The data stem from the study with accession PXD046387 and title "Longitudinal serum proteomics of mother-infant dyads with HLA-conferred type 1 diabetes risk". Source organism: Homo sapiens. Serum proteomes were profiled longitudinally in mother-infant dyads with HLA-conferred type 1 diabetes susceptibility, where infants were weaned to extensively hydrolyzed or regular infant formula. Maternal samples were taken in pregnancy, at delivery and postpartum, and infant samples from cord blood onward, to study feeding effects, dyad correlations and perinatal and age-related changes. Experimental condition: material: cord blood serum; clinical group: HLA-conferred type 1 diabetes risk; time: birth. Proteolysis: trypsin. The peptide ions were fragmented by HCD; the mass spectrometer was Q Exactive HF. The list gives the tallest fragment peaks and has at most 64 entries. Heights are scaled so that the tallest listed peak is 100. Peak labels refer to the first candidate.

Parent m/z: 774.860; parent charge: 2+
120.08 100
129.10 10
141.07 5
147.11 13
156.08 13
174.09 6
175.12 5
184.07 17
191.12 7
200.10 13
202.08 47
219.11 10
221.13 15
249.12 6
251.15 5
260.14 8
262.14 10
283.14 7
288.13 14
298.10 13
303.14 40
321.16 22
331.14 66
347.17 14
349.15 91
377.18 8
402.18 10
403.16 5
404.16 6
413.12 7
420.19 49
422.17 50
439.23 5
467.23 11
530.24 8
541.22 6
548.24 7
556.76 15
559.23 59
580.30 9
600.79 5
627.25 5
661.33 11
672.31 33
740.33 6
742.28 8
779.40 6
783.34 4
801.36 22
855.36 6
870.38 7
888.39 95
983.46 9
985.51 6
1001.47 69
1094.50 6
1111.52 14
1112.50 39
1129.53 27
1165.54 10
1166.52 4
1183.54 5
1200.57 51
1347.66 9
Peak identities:
120.08	imm(F)
129.10	y1-18
147.11	y1
174.09	a2
184.07	b2-18
191.12	int. FA-28
200.10	int. AQ
202.08	b2
219.11	int. FA
221.13	int. TF-28
249.12	int. TF
251.15	int. LH
262.14	y2
298.10	int. HC[Carbamidomethyl]
321.16	a3
331.14	b3-18
347.17	int. FAQ
349.15	b3
402.18	b4-18
404.16	y3-18
413.12	int. HC[Carbamidomethyl]D
420.19	b4
422.17	y3
467.23	int. SELH
530.24	b5-18
541.22	y4-18
548.24	b5
556.76	y9-17^2
559.23	y4
600.79	y10^2
661.33	b6
672.31	y5
783.34	y6-18
801.36	y6
870.38	y7-18
888.39	y7
983.46	y8-18
1001.47	y8
1111.52	y9-18
1112.50	y9-17
1129.53	y9
1183.54	y10-17
1200.57	y10
Match: [Carbamyl]-GTFAQLSELHC[Carbamidomethyl]DK, 85%
Mods: carbamylation on the N-terminus and carbamidomethylation on C11 | Chemical formula: C65H101N19O23S | Calculated mass: 1547.7038 Da | Explained intensity: 86% | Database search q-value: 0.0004 | Order not shown by the fragments: G1-T2